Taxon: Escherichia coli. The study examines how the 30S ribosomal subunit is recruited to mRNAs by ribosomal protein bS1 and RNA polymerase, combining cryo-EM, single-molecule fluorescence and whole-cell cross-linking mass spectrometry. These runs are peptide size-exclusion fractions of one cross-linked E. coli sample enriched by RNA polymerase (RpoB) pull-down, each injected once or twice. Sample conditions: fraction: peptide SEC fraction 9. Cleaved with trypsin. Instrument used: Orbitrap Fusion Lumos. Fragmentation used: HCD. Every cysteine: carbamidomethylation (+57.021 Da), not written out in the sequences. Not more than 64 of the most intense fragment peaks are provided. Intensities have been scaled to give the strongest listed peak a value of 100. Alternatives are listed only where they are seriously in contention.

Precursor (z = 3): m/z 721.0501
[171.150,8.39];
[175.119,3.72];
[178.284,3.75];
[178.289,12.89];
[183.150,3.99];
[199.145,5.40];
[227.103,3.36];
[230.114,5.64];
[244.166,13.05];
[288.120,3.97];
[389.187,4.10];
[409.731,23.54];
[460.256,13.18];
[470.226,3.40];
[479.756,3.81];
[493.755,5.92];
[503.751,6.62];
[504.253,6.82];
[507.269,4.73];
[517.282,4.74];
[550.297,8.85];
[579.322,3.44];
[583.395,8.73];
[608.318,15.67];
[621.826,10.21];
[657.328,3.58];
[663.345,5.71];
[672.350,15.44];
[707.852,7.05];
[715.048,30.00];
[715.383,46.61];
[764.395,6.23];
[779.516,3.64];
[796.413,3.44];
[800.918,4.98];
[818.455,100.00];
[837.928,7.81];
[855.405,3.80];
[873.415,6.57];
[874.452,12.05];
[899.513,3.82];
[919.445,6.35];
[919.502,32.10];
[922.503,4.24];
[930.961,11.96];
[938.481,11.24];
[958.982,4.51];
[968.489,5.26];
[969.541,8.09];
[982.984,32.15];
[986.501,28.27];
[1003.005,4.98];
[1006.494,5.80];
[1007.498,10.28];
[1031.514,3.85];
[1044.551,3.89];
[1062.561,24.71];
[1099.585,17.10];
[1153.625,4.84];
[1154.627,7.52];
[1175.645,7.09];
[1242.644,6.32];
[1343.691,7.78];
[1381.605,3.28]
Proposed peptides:
1) GLM(ox)AKPDGSIIE(me)TPITANFR 0.90
PTMs: oxidation on M3 and methylation on E12 | Theoretical neutral mass: 2160.1249 Da | Precursor error: +1.7 ppm | Intensity explained: 64% | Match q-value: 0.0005 | Stretches of unproven order: G1-M3, P6-S9, P14-I15, A17-F19
Peak labels: [(175.119, "y1"), (507.269, "y4"), (608.318, "y5"), (818.455, "y7"), (409.731, "y7^2+"), (919.502, "y8"), (460.256, "y8^2+"), (1062.561, "y9"), (1175.645, "y10"), (922.503, "y17^2+"), (389.187, "b4"), (517.282, "b5"), (873.415, "b9"), (986.501, "b10"), (493.755, "b10^2+"), (1099.585, "b11"), (550.297, "b11^2+"), (1242.644, "b12"), (621.826, "b12^2+"), (1343.691, "b13"), (672.350, "b13^2+"), (1044.551, "y9-18"), (579.322, "y10-18^2+"), (855.405, "b9-18"), (968.489, "b10-18"), (663.345, "b13-18^2+"), (715.048, "precursor-18^3+"), (715.383, "precursor-17^3+"), (470.226, "internal-PDGSI")]